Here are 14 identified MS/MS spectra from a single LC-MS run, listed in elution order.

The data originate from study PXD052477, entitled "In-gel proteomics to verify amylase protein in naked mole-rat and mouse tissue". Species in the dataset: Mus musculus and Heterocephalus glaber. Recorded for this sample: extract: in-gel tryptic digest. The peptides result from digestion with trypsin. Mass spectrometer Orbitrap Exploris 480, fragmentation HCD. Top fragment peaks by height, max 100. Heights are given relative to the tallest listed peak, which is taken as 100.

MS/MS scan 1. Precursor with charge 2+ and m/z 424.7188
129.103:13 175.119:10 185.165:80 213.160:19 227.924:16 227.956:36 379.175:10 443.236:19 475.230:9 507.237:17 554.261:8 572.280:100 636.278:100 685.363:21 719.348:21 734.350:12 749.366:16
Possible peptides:
1) VIEQM[Oxidation]GR (confidence 0.99)
Peak identities: 175.119 is y1 | 185.165 is a2 | 213.160 is b2 | 379.175 is y3 | 443.236 is y4-CH4SO | 507.237 is y4 | 572.280 is y5-CH4SO | 636.278 is y5 | 685.363 is y6-CH4SO | 749.366 is y6

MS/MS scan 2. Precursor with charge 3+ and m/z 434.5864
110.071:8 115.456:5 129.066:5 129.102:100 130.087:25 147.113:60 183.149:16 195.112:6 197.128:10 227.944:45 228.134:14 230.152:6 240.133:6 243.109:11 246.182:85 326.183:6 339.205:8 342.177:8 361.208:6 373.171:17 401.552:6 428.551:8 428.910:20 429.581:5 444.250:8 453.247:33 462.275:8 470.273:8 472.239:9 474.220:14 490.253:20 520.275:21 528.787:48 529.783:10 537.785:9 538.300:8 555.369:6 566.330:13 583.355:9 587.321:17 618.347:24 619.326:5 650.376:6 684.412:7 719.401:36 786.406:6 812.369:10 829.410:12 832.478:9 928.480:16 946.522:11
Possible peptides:
1) KVQNITKEDVK (confidence 0.99)
Peak identities: 129.102 is y1-H2O | 130.087 is y1-NH3 | 147.113 is y1 | 228.134 is VQ internal | 230.152 is TK internal | 243.109 is QN internal | 246.182 is y2 | 339.205 is b3-NH3 | 342.177 is VQN internal | 361.208 is y3 | 373.171 is KED internal | 428.910 is precursor-NH3+++ | 453.247 is b4-NH3 | 462.275 is b8-H2O++ | 470.273 is b4 | 472.239 is y4-H2O | 474.220 is TKED internal | 490.253 is y4 | 520.275 is b9-NH3++ | 528.787 is b9++ | 566.330 is b5-NH3 | 583.355 is b5 | 587.321 is y10++ | 618.347 is y5 | 684.412 is b6 | 719.401 is y6 | 832.478 is y7 | 946.522 is y8

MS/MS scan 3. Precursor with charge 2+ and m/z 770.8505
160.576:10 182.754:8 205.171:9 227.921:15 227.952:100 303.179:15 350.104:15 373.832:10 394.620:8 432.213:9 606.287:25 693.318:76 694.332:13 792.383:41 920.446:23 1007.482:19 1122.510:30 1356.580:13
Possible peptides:
1) IASM[Oxidation]DSQVSSSEQR (confidence 0.99)
Peak identities: 303.179 is y2 | 350.104 is SM[Oxidation]D internal | 432.213 is y3 | 606.287 is y5 | 693.318 is y6 | 792.383 is y7 | 920.446 is y8 | 1007.482 is y9 | 1122.510 is y10 | 1356.580 is y12

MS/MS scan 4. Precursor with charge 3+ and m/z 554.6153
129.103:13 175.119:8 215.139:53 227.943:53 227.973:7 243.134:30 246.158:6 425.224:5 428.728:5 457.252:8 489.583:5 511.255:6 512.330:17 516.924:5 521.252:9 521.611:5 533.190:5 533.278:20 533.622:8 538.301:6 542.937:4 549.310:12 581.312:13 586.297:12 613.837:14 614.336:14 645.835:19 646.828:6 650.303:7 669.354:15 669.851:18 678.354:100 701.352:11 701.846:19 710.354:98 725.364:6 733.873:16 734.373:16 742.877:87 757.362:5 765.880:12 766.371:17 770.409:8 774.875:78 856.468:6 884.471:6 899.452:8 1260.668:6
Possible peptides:
1) LEEEGRGLKEQM[Oxidation]AR (confidence 0.99)
Peak identities: 175.119 is y1 | 215.139 is a2 | 243.134 is b2 | 246.158 is y2 | 457.252 is y4-CH4SO | 516.924 is y13+++ | 521.252 is y4 | 533.278 is precursor-CH4SO+++ | 549.310 is y10-CH4SO++ | 581.312 is y10++ | 586.297 is y5-CH4SO | 613.837 is y11-CH4SO++ | 614.336 is y11-CH4SO++ isotope | 645.835 is y11++ | 650.303 is y5 | 678.354 is y12-CH4SO++ | 701.352 is y12-H2O++ | 701.846 is y12-NH3++ | 710.354 is y12++ | 742.877 is y13-CH4SO++ | 765.880 is y13-H2O++ | 766.371 is y13-NH3++ | 774.875 is y13++

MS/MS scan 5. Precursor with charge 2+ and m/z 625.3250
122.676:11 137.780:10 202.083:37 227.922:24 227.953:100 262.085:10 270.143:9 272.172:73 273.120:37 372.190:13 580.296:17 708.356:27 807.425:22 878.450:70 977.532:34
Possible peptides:
1) NSAVAVQSSTSAK (confidence 0.99)
Peak identities: 202.083 is b2 | 273.120 is b3 | 372.190 is b4 | 580.296 is y6 | 708.356 is y7 | 807.425 is y8 | 977.532 is y10

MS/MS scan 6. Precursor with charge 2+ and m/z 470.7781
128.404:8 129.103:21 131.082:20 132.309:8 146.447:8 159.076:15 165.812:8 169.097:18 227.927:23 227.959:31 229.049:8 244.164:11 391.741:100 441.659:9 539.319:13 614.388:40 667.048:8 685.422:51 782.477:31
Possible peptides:
1) SAPALEKPK (confidence 0.99)
Peak identities: 129.103 is y1-H2O | 131.082 is a2 | 159.076 is b2 | 169.097 is AP internal | 244.164 is y2 | 391.741 is y7++ | 539.319 is PALEK internal | 614.388 is y5 | 685.422 is y6 | 782.477 is y7

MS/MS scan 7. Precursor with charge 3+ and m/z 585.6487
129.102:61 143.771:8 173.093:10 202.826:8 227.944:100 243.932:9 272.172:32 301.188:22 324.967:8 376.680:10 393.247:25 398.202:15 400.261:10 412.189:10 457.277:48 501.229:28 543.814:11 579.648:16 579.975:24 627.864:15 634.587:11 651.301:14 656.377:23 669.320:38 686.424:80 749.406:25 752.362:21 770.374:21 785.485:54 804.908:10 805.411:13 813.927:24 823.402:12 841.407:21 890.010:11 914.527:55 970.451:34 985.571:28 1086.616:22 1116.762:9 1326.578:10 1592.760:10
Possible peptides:
1) KEGEGPATAEVTKGVGPK (confidence 0.99)
Peak identities: 129.102 is y1-H2O | 173.093 is AT internal | 301.188 is y3 | 376.680 is b8-H2O++ | 393.247 is y8++ | 400.261 is y4 | 457.277 is y5 | 501.229 is b5 | 543.814 is y11++ | 579.648 is precursor-H2O+++ | 579.975 is precursor-NH3+++ | 627.864 is y13++ | 651.301 is b7-H2O | 656.377 is y14++ | 669.320 is b7 | 686.424 is y7 | 749.406 is y16++ | 752.362 is b8-H2O | 770.374 is b8 | 785.485 is y8 | 804.908 is b17++ | 805.411 is y17-NH3++ | 813.927 is y17++ | 823.402 is b9-H2O | 841.407 is b9 | 914.527 is y9 | 970.451 is b10 | 985.571 is y10 | 1086.616 is y11

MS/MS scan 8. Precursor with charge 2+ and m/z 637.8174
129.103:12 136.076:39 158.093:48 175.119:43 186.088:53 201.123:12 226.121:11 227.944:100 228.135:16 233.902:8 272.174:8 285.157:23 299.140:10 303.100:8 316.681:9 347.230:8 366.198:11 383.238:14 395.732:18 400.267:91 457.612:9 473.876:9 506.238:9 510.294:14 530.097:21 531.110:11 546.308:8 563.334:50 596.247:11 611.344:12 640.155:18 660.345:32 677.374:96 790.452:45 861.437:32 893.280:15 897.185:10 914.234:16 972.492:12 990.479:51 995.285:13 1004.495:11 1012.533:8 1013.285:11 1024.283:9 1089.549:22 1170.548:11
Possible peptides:
1) NAVESYTYSIK (confidence 0.99)
Peak identities: 129.103 is y1-H2O | 136.076 is imm(Y) | 158.093 is a2 | 186.088 is b2 | 285.157 is b3 | 347.230 is y3 | 510.294 is y4 | 611.344 is y5 | 861.437 is y7 | 990.479 is y8 | 1089.549 is y9

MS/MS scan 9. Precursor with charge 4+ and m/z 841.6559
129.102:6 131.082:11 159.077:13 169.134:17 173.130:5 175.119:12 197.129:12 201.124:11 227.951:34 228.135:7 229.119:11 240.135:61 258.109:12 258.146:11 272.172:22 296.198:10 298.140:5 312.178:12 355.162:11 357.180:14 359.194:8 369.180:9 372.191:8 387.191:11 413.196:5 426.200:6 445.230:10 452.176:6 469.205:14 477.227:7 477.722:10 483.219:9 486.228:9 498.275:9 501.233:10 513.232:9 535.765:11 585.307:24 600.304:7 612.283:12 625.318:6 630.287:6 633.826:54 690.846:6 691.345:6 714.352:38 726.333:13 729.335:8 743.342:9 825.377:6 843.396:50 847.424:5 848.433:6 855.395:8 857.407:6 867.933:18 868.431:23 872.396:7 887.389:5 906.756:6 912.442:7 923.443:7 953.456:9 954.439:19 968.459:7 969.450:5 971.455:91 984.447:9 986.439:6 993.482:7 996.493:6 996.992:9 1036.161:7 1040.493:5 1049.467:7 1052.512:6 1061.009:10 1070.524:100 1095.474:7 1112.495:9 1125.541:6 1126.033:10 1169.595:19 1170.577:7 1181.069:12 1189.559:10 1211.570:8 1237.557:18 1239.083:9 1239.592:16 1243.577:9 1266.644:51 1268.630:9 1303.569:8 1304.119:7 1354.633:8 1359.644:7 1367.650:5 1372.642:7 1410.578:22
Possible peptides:
1) GTVEGSVQEVQEEKEPEAGNPVVQEESSVHR (confidence 0.99)
Peak identities: 131.082 is a2 | 159.077 is b2 | 169.134 is PV-CO internal | 173.130 is TV-CO internal | 175.119 is y1 | 197.129 is PV internal | 201.124 is TV internal | 228.135 is VQ internal | 229.119 is VE internal | 240.135 is b3-H2O | 258.109 is QE internal | 258.146 is b3 | 296.198 is PVV internal | 298.140 is PEA internal | 312.178 is y2 | 355.162 is PEAG internal | 357.180 is VQE internal | 359.194 is a4 | 369.180 is b4-H2O | 372.191 is GSVQ internal | 387.191 is b4 | 413.196 is y7-H2O++ | 426.200 is b5-H2O | 469.205 is PEAGN internal | 477.227 is y8-H2O++ | 477.722 is y8-NH3++ | 486.228 is y8++ | 498.275 is y4 | 513.232 is b6-H2O | 535.765 is y9++ | 585.307 is y5 | 625.318 is y11-NH3++ | 633.826 is y11++ | 690.846 is y12++ | 691.345 is y12++ isotope | 714.352 is y6 | 825.377 is y7-H2O | 843.396 is y7 | 855.395 is b16-NH3++ | 867.933 is y16++ | 868.431 is y16++ isotope | 923.443 is y17-H2O++ | 953.456 is y8-H2O | 954.439 is y8-NH3 | 968.459 is b10-H2O | 969.450 is b10-NH3 | 971.455 is y8 | 996.493 is y18++ | 996.992 is y18++ isotope | 1036.161 is y28+++ | 1040.493 is b20-H2O++ | 1049.467 is b20++ | 1052.512 is y9-H2O | 1061.009 is y19++ | 1070.524 is y9 | 1125.541 is y20++ | 1126.033 is y20++ isotope | 1169.595 is y10 | 1181.069 is y21-NH3++ | 1189.559 is y21++ | 1239.083 is y22++ | 1239.592 is y22++ isotope | 1243.577 is b12 | 1266.644 is y11 | 1354.633 is b13-H2O | 1367.650 is y24++ | 1372.642 is b13

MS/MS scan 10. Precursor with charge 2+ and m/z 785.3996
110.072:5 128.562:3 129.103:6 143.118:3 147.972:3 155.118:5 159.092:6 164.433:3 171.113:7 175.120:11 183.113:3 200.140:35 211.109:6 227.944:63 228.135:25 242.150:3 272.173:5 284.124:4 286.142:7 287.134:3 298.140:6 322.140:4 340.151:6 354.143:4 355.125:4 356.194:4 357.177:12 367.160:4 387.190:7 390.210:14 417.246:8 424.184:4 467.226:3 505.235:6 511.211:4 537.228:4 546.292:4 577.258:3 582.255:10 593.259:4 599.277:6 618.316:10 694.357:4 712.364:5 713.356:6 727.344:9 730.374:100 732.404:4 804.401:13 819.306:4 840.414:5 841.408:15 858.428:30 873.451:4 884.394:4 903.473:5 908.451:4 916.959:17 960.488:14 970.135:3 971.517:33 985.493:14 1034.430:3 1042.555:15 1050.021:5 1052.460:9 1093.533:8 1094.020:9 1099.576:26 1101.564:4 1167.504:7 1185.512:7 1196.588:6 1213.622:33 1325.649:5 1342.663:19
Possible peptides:
1) NLENGALQPSELER (confidence 0.99)
Peak identities: 175.120 is y1 | 200.140 is a2 | 211.109 is b2-NH3 | 228.135 is b2 | 242.150 is LQ internal | 287.134 is y2-NH3 | 340.151 is b3-NH3 | 356.194 is NGAL internal | 357.177 is b3 | 417.246 is y3 | 511.211 is b5-NH3 | 546.292 is y4 | 582.255 is b6-NH3 | 599.277 is b6 | 694.357 is b7-H2O | 712.364 is b7 | 730.374 is y6 | 840.414 is b8 | 841.408 is y7-NH3 | 858.428 is y7 | 971.517 is y8 | 1042.555 is y9 | 1099.576 is y10 | 1196.588 is y11-NH3 | 1213.622 is y11 | 1342.663 is y12

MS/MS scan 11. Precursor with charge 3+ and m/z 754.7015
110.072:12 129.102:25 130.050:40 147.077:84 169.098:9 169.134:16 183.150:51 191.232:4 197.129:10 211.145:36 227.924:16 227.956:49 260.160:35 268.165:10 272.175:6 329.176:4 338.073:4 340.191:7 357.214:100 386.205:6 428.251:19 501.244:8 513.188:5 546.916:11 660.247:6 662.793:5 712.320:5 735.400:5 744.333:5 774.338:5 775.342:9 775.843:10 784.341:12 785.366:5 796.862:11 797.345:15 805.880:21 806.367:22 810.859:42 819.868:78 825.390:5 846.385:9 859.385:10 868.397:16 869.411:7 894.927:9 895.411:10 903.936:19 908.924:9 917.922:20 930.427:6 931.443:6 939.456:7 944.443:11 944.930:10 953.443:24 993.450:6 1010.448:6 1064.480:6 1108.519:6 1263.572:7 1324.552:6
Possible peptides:
1) EGKWQNVHFHC[Carbamidomethyl]SGAPVAPLQ (confidence 0.90)
Peak identities: 110.072 is imm(H) | 130.050 is y1-NH3 | 147.077 is y1 | 169.098 is AP internal | 169.134 is PV-CO internal | 183.150 is PL-CO internal | 197.129 is PV internal | 211.145 is PL internal | 260.160 is y2 | 268.165 is APV internal | 340.191 is y3-NH3 | 357.214 is y3 | 428.251 is y4 | 501.244 is b4 | 712.320 is b11++ | 735.400 is y8-NH3 | 775.342 is b13-H2O++ | 775.843 is b13-NH3++ | 784.341 is b13++ | 810.859 is b14-H2O++ | 819.868 is b14++ | 825.390 is b7-NH3 | 859.385 is b15-H2O++ | 868.397 is b15++ | 908.924 is b16-H2O++ | 917.922 is b16++ | 944.443 is b17-H2O++ | 944.930 is b17-NH3++ | 953.443 is b17++ | 993.450 is b18-NH3++ | 1108.519 is b9-H2O

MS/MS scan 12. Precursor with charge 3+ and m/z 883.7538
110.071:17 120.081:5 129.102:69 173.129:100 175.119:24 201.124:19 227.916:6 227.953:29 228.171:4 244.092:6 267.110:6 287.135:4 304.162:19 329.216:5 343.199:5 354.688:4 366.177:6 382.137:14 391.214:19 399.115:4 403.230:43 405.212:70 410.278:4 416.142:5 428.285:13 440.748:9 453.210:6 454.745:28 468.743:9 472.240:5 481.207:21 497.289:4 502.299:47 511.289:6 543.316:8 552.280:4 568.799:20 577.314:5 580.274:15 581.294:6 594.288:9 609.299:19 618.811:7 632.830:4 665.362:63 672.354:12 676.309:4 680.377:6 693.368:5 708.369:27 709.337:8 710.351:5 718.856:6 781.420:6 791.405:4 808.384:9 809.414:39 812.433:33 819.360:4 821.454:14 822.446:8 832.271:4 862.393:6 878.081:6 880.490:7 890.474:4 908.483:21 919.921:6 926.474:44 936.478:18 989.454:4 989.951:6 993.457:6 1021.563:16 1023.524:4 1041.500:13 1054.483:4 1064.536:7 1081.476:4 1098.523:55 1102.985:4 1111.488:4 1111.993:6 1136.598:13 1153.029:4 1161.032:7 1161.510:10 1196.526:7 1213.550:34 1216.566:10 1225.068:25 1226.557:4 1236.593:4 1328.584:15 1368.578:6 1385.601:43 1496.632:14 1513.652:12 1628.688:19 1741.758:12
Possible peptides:
1) TVKVDEHVIDQGDDGDNFYVVER (confidence 0.99)
Peak identities: 110.071 is imm(H) | 120.081 is imm(F) | 173.129 is a2 | 175.119 is y1 | 201.124 is b2 | 228.171 is VK internal | 244.092 is DQ internal | 267.110 is EH internal | 287.135 is y2-NH3 | 304.162 is y2 | 329.216 is b3 | 343.199 is KVD internal | 366.177 is EHV internal | 382.137 is DEH internal | 403.230 is y3 | 405.212 is b7++ | 410.278 is b4-H2O | 416.142 is DQGD internal | 428.285 is b4 | 454.745 is b8++ | 472.240 is KVDE internal | 481.207 is VDEH internal | 502.299 is y4 | 511.289 is b9++ | 543.316 is b5 | 568.799 is b10++ | 632.830 is b11++ | 665.362 is y5 | 672.354 is b6 | 710.351 is b13-NH3++ | 718.856 is b13++ | 781.420 is a7 | 791.405 is b7-H2O | 809.414 is b7 | 812.433 is y6 | 862.393 is b16++ | 878.081 is precursor-NH3+++ | 880.490 is a8 | 890.474 is b8-H2O | 908.483 is b8 | 926.474 is y7 | 989.454 is y17++ | 989.951 is y17++ isotope | 1021.563 is b9 | 1041.500 is y8 | 1098.523 is y9 | 1102.985 is y19-NH3++ | 1111.488 is y19++ | 1111.993 is y19++ isotope | 1136.598 is b10 | 1161.032 is y20++ | 1196.526 is y10-NH3 | 1213.550 is y10 | 1216.566 is y21-NH3++ | 1225.068 is y21++ | 1328.584 is y11 | 1368.578 is y12-NH3 | 1385.601 is y12 | 1496.632 is y13-NH3 | 1513.652 is y13 | 1628.688 is y14 | 1741.758 is y15

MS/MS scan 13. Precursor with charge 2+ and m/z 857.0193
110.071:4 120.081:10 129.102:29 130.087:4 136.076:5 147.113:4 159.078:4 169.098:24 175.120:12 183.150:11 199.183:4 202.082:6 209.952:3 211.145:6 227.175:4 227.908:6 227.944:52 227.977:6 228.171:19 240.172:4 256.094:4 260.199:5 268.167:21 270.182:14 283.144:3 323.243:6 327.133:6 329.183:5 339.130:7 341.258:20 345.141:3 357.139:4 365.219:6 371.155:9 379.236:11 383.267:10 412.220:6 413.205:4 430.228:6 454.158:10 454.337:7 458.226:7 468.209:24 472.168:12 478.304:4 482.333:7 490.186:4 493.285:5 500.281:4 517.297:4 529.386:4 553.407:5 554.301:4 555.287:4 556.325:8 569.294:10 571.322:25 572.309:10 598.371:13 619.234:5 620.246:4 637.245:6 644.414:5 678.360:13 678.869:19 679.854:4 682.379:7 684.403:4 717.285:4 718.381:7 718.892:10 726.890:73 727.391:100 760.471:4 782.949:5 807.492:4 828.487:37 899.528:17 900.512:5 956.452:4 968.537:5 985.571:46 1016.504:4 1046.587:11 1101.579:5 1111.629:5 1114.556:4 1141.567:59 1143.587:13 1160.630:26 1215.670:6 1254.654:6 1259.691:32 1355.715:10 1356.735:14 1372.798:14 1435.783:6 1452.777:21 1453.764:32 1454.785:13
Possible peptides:
1) VKIIVNFAPTIQEIK (confidence 0.99)
Peak identities: 120.081 is imm(F) | 129.102 is y1-H2O | 130.087 is y1-NH3 | 147.113 is y1 | 211.145 is b2-NH3 | 228.171 is b2 | 260.199 is y2 | 323.243 is b3-H2O | 341.258 is b3 | 454.337 is b4 | 500.281 is y4-NH3 | 517.297 is y4 | 553.407 is b5 | 569.294 is PTIQE internal | 572.309 is y10-NH3++ | 682.379 is PTIQEI internal | 807.492 is y14++ | 828.487 is y7 | 899.528 is y8 | 1046.587 is y9 | 1143.587 is y10-NH3 | 1160.630 is y10 | 1259.691 is y11 | 1372.798 is y12
Probable second peptide in the scan: ESGTDFPIPAVPPGTDPETEKLIR [z=3] - 175.120 is y1 | 529.386 is y4 | 637.245 is b6 | 985.571 is y8 | 1355.715 is y12 | 1452.777 is y13

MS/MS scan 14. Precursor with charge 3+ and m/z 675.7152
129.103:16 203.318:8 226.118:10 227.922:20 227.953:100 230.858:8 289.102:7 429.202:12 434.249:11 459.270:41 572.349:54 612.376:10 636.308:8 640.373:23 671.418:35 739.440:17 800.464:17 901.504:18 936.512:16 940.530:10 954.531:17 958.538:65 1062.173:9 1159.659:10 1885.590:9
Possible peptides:
1) DKPVTVVQSIGTEVIGNLR (confidence 0.99)
Peak identities: 226.118 is b2-H2O | 434.249 is b8++ | 459.270 is y4 | 572.349 is y5 | 612.376 is a6 | 640.373 is b6 | 671.418 is y6 | 739.440 is b7 | 800.464 is y7 | 901.504 is y8 | 936.512 is b9-H2O | 940.530 is y9-H2O | 954.531 is b9 | 958.538 is y9